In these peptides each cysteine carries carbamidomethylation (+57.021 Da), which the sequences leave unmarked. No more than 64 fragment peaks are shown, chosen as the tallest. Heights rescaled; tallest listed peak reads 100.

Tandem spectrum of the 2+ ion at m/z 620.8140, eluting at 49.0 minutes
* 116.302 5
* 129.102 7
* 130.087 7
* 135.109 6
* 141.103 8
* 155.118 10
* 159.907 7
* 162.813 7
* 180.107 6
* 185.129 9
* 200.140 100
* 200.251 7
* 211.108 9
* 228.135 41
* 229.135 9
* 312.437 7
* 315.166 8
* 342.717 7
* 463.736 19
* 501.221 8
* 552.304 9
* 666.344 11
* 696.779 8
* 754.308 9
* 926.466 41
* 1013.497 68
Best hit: NISPYNEYIK (very likely)
Monoisotopic mass: 1239.6136 Da; Share of listed intensity explained: 74%; Backbone bonds with an ion: 4 of 9; Protein: Dynein heavy chain, putative (PBANKA_0507300, A0A509AIQ6); Position in protein: 2580-2589; Species: Plasmodium berghei; Order not shown by the fragments: N1-I2, P4-Y5, E7-K10
Peaks accounted for:
* 116.302 5 [unassigned]
* 129.102 7 [y1-H2O+]
* 130.087 7 [y1-NH3+]
* 135.109 6 [unassigned]
* 141.103 8 [unassigned]
* 155.118 10 [unassigned]
* 159.907 7 [unassigned]
* 162.813 7 [unassigned]
* 180.107 6 [unassigned]
* 185.129 9 [unassigned]
* 200.140 100 [a2+]
* 200.251 7 [unassigned]
* 211.108 9 [b2-NH3+]
* 228.135 41 [b2+]
* 229.135 9 [unassigned]
* 312.437 7 [unassigned]
* 315.166 8 [b3+]
* 342.717 7 [unassigned]
* 463.736 19 [y7++]
* 501.221 8 [unassigned]
* 552.304 9 [y4+]
* 666.344 11 [y5+]
* 696.779 8 [unassigned]
* 754.308 9 [unassigned]
* 926.466 41 [y7+]
* 1013.497 68 [y8+]

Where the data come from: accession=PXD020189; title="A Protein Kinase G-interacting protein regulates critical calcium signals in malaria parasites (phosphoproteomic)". Sampled organism(s): Plasmodium berghei ANKA. The study examines how the cGMP-dependent protein kinase PKG controls calcium signals in malaria parasites through its partner protein ICM1. Phosphoproteomic analysis in Plasmodium berghei gametocytes maps a densely phosphorylated ICM1 region whose phosphorylation depends on PKG activity. The sample: strain: ANKA. Enzyme used for proteolysis: trypsin. Acquisition was done on Orbitrap Fusion Lumos.